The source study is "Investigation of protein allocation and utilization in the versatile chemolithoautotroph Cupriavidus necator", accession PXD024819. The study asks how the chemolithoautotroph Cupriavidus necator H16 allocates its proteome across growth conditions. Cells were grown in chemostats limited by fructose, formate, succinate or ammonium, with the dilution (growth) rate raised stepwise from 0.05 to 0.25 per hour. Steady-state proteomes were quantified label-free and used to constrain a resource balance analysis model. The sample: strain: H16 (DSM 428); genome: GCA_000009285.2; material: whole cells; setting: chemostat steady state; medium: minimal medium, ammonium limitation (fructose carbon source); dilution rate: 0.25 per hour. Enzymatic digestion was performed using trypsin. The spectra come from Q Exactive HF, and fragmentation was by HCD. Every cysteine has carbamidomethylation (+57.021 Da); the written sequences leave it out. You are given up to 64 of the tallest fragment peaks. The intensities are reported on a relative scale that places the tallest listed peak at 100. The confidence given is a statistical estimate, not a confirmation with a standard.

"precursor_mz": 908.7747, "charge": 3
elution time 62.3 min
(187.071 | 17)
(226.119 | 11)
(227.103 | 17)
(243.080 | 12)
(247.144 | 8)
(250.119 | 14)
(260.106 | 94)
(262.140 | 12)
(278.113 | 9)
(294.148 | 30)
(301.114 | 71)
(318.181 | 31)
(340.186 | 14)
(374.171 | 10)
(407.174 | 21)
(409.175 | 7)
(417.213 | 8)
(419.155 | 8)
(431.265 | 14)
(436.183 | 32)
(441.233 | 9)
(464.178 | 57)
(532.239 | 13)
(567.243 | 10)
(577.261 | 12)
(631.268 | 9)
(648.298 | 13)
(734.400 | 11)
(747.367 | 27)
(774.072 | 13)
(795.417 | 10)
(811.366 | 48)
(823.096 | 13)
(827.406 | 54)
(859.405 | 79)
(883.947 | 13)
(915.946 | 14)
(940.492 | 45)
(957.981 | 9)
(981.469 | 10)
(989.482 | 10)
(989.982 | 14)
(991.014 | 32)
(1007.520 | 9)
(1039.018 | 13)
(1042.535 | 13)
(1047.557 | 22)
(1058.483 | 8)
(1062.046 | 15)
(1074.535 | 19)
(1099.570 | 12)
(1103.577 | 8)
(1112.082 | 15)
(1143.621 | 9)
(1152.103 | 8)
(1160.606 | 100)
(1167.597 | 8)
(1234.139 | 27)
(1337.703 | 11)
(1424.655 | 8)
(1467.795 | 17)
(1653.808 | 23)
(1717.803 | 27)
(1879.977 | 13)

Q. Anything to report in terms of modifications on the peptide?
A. Yes, it carries oxidation on M17 and oxidation on M25.

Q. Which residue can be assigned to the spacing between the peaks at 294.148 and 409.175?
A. It works out to 115.027, which fits aspartate (D) (residue mass 115.027).

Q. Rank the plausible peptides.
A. DANYIAVFIPGGHGALM(ox)GLPFSADM(ox)K
Certainty: 99%

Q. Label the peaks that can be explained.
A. 187.071 [b2]; 294.148 [y2]; 301.114 [b3]; 318.181 [int AVF]; 409.175 [y3]; 431.265 [int IAVF]; 436.183 [a4]; 464.178 [b4]; 567.243 [y5]; 577.261 [b5]; 631.268 [b6-NH3]; 648.298 [b6]; 747.367 [b7]; 811.366 [y7]; 827.406 [y17-CH4SO++]; 859.405 [y17++]; 883.947 [y18-CH4SO++]; 915.946 [y18++]; 981.469 [y9]; 989.482 [y19++]; 989.982 [y19++ 13C]; 1007.520 [b9]; 1039.018 [y20++]; 1042.535 [y21-CH4SO++]; 1074.535 [y21++]; 1653.808 [y17-CH4SO]; 1717.803 [y17]

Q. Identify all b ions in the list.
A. b2, b3, b4, b5, b6, b7 and b9.